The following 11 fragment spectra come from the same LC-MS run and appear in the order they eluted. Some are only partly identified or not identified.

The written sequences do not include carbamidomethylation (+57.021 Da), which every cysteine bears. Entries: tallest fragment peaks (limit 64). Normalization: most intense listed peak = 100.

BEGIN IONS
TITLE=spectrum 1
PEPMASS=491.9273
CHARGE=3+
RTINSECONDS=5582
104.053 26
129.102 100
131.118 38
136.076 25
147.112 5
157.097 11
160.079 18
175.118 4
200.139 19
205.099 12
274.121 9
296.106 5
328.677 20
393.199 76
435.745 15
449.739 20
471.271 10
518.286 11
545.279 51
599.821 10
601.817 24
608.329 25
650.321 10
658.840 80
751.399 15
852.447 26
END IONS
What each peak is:
104.053 → immonium M
129.102 → a2
157.097 → b2
175.118 → y1
545.279 → y9^2+
601.817 → y10^2+
650.321 → y11-NH3^2+
658.840 → y11^2+
Interpretation: GVNINEEGVMVRR at M+1
Reliability: 90%
Mods: none; Chemical formula: C60H105N21O20S; Share of listed intensity explained: 46%

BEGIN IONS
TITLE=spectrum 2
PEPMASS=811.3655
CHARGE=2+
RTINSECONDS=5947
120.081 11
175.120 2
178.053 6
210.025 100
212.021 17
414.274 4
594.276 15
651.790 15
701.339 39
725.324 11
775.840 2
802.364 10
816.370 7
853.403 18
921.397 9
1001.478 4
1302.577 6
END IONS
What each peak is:
120.081 → immonium F
175.120 → y1
594.276 → y11^2+
651.790 → y12^2+
701.339 → y6
725.324 → y13^2+
775.840 → y14^2+
802.364 → parent-H2O^2+
816.370 → y7
921.397 → b9
1001.478 → y9
1302.577 → y12
Interpretation: ATFN[+0.9840]GEGKDPWGGER
Reliability: 99%
Mods: deamidation on N4; Chemical formula: C70H100N20O25; Precursor mass error: -0.2 ppm; Share of listed intensity explained: 47%

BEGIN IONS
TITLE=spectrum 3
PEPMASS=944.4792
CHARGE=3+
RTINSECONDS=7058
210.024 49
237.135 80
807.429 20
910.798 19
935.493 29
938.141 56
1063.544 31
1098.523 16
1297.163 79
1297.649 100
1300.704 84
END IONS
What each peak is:
237.135 → b2
807.429 → y7
935.493 → y8
938.141 → parent-NH3^3+
1063.544 → y9
1098.523 → b9
1297.163 → y22^2+
Interpretation: VHAETFREQPLSNEKQQAFETLAR at M+2
Reliability: 45%
Next best: VHAETFREQPLSN[+0.9840]EKQQAFETLAR at M+1, probability 15%

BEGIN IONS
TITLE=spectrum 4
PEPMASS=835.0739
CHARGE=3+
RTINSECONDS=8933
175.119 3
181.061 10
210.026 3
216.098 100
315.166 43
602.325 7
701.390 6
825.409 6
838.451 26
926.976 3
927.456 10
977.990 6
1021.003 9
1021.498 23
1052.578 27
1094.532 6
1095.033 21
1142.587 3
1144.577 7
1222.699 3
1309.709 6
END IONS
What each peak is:
175.119 → y1
216.098 → b2
315.166 → b3
602.325 → y5
701.390 → y6
825.409 → y15-H2O^2+
838.451 → y7
927.456 → y17^2+
977.990 → y18^2+
1021.498 → y19^2+
1052.578 → y9
1095.033 → y20^2+
1144.577 → y21^2+
1222.699 → y11
1309.709 → y12
Interpretation: SQVFSTADDN[+0.9840]QSAVTIHVLQGER
Reliability: 65%
Next best: SQVFSTADDNQ[+0.9840]SAVTIHVLQGER, probability 30%

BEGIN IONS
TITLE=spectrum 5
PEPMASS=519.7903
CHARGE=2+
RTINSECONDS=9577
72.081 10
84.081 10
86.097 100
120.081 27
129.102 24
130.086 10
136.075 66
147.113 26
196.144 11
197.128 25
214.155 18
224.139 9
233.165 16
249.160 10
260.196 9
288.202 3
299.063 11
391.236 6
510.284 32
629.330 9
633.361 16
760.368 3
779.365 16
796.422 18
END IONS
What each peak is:
84.081 → immonium K-NH3
86.097 → immonium L/I
129.102 → y1-H2O
130.086 → y1-NH3
136.075 → immonium Y
147.113 → y1
214.155 → a2
224.139 → b2-H2O
260.196 → y2
391.236 → y3
510.284 → parent-H2O^2+
629.330 → b5-H2O
633.361 → y5
760.368 → b6-H2O
796.422 → y6
Interpretation: QLYIEMLK at M+1
Reliability: 99%
Mods: none; Chemical formula: C48H80N10O13S; Share of listed intensity explained: 73%

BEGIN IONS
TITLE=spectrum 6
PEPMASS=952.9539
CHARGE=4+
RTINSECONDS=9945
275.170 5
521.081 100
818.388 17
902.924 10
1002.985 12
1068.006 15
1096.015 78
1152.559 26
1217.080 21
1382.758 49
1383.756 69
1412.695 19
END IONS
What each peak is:
275.170 → y3
818.388 → b7
902.924 → y16^2+
1002.985 → y18^2+
1096.015 → y20^2+
1152.559 → y21^2+
1217.080 → y22^2+
Interpretation: MLMGKEQPDSGSIEIGETVQLACVDQSREDLDGAK at M+2
Reliability: 60%

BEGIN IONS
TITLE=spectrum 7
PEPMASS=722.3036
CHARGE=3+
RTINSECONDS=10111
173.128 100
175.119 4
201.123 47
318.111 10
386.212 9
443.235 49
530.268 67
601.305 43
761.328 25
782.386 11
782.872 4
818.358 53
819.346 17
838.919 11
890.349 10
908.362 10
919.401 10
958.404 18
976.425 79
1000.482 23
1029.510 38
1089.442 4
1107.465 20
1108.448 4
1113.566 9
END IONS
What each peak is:
173.128 → a2
175.119 → y1
201.123 → b2
318.111 → internal MGE
386.212 → y3
443.235 → y4
530.268 → y5
601.305 → y6
761.328 → y7
818.358 → y8
890.349 → b9-H2O
908.362 → b9
919.401 → y9
958.404 → y10-H2O
976.425 → y10
1089.442 → y11-H2O
1107.465 → y11
Interpretation: TVMGEMGMAM[+15.9949]MGTGCASGPNR at M+3
Reliability: 50%
Next best: TVMGEM[+15.9949]GMAMMGTGCASGPNR at M+3, probability 15%; TVMGEMGM[+15.9949]AMMGTGCASGPNR at M+3, probability 15%; TVM[+15.9949]GEMGMAMMGTGCASGPNR at M+3, probability 10%

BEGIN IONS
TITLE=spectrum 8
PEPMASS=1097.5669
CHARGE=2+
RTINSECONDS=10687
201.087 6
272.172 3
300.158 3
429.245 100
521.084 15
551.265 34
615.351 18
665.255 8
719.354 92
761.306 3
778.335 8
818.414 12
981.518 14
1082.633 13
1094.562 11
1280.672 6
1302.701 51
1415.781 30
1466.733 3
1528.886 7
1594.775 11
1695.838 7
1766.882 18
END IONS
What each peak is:
429.245 → y5
615.351 → y7
665.255 → b6
761.306 → b7-NH3
778.335 → b7
1082.633 → y12
1302.701 → y14
1415.781 → y15
1528.886 → y16
Interpretation: DSQGNYIIGYTGPVISVPAGGK at M+1
Reliability: 90%
Mods: none; Chemical formula: C98H153N25O32; Share of listed intensity explained: 50%

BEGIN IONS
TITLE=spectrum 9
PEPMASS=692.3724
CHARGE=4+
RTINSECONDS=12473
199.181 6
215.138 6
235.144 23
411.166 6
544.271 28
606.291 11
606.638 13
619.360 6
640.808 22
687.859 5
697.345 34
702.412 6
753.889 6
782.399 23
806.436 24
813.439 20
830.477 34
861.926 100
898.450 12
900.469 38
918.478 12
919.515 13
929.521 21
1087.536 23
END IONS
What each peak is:
215.138 → internal LT
640.808 → b11^2+
697.345 → b12^2+
702.412 → y6
753.889 → b13^2+
813.439 → y7-NH3
830.477 → y7
861.926 → b15^2+
898.450 → b8
918.478 → b16^2+
Interpretation: ERGVDVLEMHNLLTDIVQNKEALK at M+2
Reliability: 90%
Mods: none; Chemical formula: C119H202N34O39S; Share of listed intensity explained: 51%

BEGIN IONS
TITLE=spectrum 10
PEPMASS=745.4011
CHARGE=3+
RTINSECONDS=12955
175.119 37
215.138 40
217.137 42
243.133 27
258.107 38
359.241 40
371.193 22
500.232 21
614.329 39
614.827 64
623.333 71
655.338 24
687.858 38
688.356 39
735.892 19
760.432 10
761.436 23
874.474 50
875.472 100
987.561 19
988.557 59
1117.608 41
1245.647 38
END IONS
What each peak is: none made
Interpretation: no reliable match

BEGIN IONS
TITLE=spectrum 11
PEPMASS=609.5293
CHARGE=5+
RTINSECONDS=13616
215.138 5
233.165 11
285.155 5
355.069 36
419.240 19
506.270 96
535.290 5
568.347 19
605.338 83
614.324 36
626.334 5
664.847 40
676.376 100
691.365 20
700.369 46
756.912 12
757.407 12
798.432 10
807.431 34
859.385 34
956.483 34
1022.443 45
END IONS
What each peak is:
285.155 → internal GVQ
535.290 → y10^2+
568.347 → b6
614.324 → y12^2+
626.334 → y5
664.847 → y13^2+
691.365 → y14-H2O^2+
700.369 → y14^2+
756.912 → y15^2+
757.407 → y15^2+ 13C
798.432 → y16-H2O^2+
807.431 → y16^2+
Interpretation: ALGVQVVGASAFDTLTLATGTATASLHDKAR at M+1
Reliability: 90%
Mods: none; Chemical formula: C132H220N38O44; Share of listed intensity explained: 34%

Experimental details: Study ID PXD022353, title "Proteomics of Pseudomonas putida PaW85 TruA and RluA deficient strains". In terms of species, the sample is from Pseudomonas putida KT2440. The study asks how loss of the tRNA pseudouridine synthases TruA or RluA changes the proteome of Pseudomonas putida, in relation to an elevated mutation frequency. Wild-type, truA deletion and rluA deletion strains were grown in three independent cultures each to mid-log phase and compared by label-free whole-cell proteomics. The sample: strain: PaW85 (KT2440 isogenic); material: whole cells; genotype: wild type; medium: M9 glucose + casamino acids; time: mid-log phase. The protease here was trypsin. MS used: LTQ Orbitrap XL.